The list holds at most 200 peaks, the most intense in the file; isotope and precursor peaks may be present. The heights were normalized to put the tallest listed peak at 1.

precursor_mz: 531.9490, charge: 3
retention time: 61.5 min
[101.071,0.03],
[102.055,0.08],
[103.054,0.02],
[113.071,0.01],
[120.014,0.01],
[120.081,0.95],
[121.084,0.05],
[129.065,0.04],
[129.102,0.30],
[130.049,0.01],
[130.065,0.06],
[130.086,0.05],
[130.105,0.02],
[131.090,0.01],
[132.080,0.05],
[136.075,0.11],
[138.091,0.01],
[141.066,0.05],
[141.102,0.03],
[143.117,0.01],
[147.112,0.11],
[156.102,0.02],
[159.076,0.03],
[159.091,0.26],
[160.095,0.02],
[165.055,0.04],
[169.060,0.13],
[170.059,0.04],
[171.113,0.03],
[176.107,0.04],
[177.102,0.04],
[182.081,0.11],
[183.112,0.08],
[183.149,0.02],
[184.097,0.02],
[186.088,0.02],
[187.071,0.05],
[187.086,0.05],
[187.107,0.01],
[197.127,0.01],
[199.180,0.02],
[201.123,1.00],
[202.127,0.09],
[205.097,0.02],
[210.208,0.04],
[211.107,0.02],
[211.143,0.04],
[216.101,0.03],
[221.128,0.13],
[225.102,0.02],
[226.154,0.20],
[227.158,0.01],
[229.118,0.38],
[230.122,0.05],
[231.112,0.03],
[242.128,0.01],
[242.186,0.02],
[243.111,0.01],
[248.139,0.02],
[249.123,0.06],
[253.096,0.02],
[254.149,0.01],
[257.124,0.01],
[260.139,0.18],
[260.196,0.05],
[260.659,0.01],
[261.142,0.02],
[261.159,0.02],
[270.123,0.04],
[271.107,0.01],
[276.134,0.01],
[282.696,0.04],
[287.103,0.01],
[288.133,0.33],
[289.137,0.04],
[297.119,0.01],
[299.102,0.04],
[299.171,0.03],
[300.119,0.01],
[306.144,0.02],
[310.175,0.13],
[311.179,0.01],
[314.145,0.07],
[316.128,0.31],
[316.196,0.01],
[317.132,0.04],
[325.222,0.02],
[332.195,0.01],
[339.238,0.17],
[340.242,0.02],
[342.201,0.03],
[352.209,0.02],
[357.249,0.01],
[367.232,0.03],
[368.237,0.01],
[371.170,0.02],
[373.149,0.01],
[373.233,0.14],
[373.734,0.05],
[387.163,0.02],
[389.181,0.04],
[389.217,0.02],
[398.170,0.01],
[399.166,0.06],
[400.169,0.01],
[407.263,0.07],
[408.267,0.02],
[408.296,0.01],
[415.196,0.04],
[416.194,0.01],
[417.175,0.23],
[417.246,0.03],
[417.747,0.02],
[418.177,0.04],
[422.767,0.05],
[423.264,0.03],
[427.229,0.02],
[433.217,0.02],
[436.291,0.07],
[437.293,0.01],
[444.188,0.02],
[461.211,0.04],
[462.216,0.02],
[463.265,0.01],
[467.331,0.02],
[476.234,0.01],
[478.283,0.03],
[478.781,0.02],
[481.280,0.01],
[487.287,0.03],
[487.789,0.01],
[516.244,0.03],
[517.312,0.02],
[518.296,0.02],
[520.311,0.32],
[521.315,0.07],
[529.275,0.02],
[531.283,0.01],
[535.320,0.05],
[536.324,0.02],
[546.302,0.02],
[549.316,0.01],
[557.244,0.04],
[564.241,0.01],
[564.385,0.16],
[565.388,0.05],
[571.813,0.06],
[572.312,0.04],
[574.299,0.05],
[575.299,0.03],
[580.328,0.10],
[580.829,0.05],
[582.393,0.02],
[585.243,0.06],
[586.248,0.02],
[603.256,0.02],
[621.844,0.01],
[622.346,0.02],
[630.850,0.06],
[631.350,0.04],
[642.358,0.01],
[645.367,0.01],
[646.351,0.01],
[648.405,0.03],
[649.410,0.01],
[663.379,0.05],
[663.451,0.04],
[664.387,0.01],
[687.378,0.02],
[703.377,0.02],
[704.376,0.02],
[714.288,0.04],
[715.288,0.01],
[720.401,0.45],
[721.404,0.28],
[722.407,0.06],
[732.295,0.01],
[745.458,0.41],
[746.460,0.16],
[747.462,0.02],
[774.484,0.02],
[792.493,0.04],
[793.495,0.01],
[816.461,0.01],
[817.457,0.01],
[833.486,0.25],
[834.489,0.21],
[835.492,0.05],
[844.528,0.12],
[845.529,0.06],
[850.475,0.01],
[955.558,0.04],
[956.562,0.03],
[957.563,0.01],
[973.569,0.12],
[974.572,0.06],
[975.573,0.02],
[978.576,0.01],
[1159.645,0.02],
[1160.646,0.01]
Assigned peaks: y1 at 182.081; y2 at 310.175; y4 at 520.311; y4^2 at 260.659; y5 at 648.405; y6 at 745.458; y6^2 at 373.233; y7 at 844.528; y7^2 at 422.767; y8 at 973.569; y8^2 at 487.287; y9 at 1159.645; y9^2 at 580.328; y10^2 at 630.850; b2 at 187.071; y5-NH3^2 at 316.196; y8-H2O at 955.558; y8-H2O^2 at 478.283; y9-NH3^2 at 571.813; y10-H2O^2 at 621.844; b2-H2O at 169.060; b3-H2O at 316.128; b4-H2O at 417.175; b5-H2O at 603.256; b6-H2O at 732.295; a1 at 102.055; a2 at 159.076; a3 at 306.144; VPK internal at 325.222; KPL internal at 339.238; WEV internal at 415.196; PKPL internal at 436.291; KPLK internal at 467.331; TWEV internal at 516.244; FTWE internal at 564.241; PKPLK internal at 564.385; imm. F at 120.081; imm. Y at 136.075; imm. W at 159.091; imm. F 13C at 121.084; imm. W 13C at 160.095; y2 13C at 311.179; b3-H2O 13C at 317.132; KPL internal 13C at 340.242; y6^2 13C at 373.734; b4-H2O 13C at 418.177; PKPL internal 13C at 437.293; y8-H2O^2 13C at 478.781; y8^2 13C at 487.789; y4 13C at 521.315; PKPLK internal 13C at 565.388; y9-NH3^2 13C at 572.312; y9^2 13C at 580.829; y10-H2O^2 13C at 622.346; y10^2 13C at 631.350; y5 13C at 649.410; y6 13C at 746.460; y6 13C2 at 747.462; y7 13C at 845.529; y8-H2O 13C at 956.562; y8-H2O 13C2 at 957.563; y8 13C at 974.572; y8 13C2 at 975.573; y9 13C at 1160.646
Possible identities:
* EGFTWEVPKPLKY | near certain, 99%
Chemical formula: C78H112N16O20 | Monoisotopic mass: 1592.8239 Da | Backbone bonds with an ion: 10 of 12 | Neutral mass: 1592.825 Da | Residues whose order the peaks leave open: E1-G2, P10-L11

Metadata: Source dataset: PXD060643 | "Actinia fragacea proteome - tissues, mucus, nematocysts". Source species: Actinia fragacea. The sample: material: nematocysts; extract: SDT buffer protein extract, trypsin digest. Digestion: trypsin. The spectra were recorded on Q Exactive HF.